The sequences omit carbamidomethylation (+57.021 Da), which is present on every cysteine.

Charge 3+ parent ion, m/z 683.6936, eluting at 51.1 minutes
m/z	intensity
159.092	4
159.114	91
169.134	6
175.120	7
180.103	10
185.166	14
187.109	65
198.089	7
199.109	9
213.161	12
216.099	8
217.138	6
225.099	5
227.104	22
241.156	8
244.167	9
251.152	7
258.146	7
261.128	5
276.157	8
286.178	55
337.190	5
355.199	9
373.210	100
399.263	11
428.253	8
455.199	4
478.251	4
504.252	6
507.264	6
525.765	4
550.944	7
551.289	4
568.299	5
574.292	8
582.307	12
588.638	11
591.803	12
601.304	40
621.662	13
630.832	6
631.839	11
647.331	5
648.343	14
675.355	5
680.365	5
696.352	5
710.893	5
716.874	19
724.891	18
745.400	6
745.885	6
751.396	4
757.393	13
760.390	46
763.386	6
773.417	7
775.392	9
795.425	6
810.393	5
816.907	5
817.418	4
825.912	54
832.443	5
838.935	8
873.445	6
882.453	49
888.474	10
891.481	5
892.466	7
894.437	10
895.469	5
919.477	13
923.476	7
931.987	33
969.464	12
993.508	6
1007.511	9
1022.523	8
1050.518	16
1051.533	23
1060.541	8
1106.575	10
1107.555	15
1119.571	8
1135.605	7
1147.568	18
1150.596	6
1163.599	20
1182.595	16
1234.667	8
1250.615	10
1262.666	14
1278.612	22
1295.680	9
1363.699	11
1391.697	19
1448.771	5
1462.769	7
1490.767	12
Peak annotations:
159.114 → a2
185.166 → int(VL-CO)
187.109 → b2
199.109 → int(PE-CO)
213.161 → int(VL)
225.099 → int(SH)
227.104 → int(PE)
251.152 → int(HL)
258.146 → y2-H2O
276.157 → y2
286.178 → b3
355.199 → y3-H2O
373.210 → y3
399.263 → b4
455.199 → int(PMPE)
504.252 → y4
588.638 → y16+++
591.803 → y11++
601.304 → y5
621.662 → y17+++
648.343 → y12++
675.355 → b13++
716.874 → y13++
724.891 → b14++
757.393 → y7
760.390 → y14++
773.417 → b15++
816.907 → y15-H2O++
825.912 → y15++
838.935 → b16++
873.445 → y16-H2O++
882.453 → y16++
923.476 → y17-NH3++
931.987 → y17++
1182.595 → y11
1295.680 → y12
1448.771 → b14
Match: SVVLMSHLGRPDGVPMPEK - near certain, 99%
Formula: C89H149N25O26S2
Calculated monoisotopic mass: 2048.0547 Da
Precursor mass error: +2.1 ppm
Matched intensity: 60%
Protein match: Phosphoglycerate kinase (PGK1, A0A6J2E8T3)
Location: 57-75
Protein's organism: Zalophus californianus
Observed mass: 2048.059 Da

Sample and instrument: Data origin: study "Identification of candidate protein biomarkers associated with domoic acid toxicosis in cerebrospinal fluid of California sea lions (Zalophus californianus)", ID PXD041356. The analysed material came from Zalophus californianus. Conditions of this sample: material: cerebrospinal fluid; setting: stranded animals in rehabilitation, collected post-mortem. enzyme=trypsin. The instrument was Orbitrap Fusion Lumos.